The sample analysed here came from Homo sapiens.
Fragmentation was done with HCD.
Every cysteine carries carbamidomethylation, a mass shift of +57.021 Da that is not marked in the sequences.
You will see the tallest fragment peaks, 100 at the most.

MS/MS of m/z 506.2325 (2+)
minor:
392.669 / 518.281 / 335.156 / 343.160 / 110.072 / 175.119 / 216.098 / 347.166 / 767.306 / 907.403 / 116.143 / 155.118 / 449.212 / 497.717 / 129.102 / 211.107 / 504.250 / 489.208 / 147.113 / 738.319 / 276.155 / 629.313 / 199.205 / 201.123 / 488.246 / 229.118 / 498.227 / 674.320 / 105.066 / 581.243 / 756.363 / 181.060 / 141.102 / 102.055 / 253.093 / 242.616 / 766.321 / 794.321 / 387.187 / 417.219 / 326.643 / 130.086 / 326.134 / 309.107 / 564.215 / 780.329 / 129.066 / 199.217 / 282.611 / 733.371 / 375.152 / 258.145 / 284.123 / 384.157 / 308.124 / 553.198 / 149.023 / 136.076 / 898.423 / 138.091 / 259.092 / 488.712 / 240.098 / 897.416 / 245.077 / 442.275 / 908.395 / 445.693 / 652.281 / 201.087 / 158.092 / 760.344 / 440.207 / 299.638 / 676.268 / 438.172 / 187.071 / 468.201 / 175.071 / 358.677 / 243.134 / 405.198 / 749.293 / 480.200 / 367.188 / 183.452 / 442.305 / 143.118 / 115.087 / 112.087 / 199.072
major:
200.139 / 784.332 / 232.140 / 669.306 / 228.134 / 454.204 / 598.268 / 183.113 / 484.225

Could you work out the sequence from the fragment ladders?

The precursor at m/z 506.2325, charge 2+, has a neutral mass of 1010.450 Da.

The y ladder begins at 19.018 (water plus a proton) and is read from the C-terminus:
y1 175.119: +156.101 = R
y2 232.140: +57.021 = G
y3 347.166: +115.026 = D
y4 484.225: +137.059 = H
y5 598.268: +114.043 = N
y6 669.306: +71.038 = A
y7 784.332: +115.026 = D
y8 897.416: +113.084 = L/I
Delta (MH+ - last y): 114.04 = N

b ladder as read from the N-terminus, with a proton (1.007) as the base:
b2 228.134: +227.127 = a gap that could be A + R, or L/I + N, or Q + V
b3 343.160: +115.026 = D
b 780.329: +437.169 = a gap of unknown composition
What is left from the last b ion to MH+ less water: 213.12 = a gap that could be G + R, or N + V

It matches NLDANHDGR, which is 1010.453 Da by calculation. The ladders do not distinguish L from I.

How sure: 0.99
Peak identities:
* 175.119 = y1
* 232.140 = y2
* 347.166 = y3
* 484.225 = y4
* 242.616 = y4^2
* 598.268 = y5
* 299.638 = y5^2
* 669.306 = y6
* 335.156 = y6^2
* 784.332 = y7
* 392.669 = y7^2
* 897.416 = y8
* 449.212 = y8^2
* 228.134 = b2
* 343.160 = b3
* 780.329 = b7
* 158.092 = y1-NH3
* 581.243 = y5-NH3
* 652.281 = y6-NH3
* 326.643 = y6-NH3^2
* 766.321 = y7-H2O
* 767.306 = y7-NH3
* 384.157 = y7-NH3^2
* 440.207 = y8-H2O^2
* 211.107 = b2-NH3
* 326.134 = b3-NH3
* 200.139 = a2
* 497.717 = parent-NH3^2
* 187.071 = int DA
* 201.123 = int LD-CO
* 229.118 = int LD
* 253.093 = int HD
* 438.172 = int DANH
* 110.072 = imm(H)
* 112.087 = imm(R-NH3)
* 898.423 = y8+i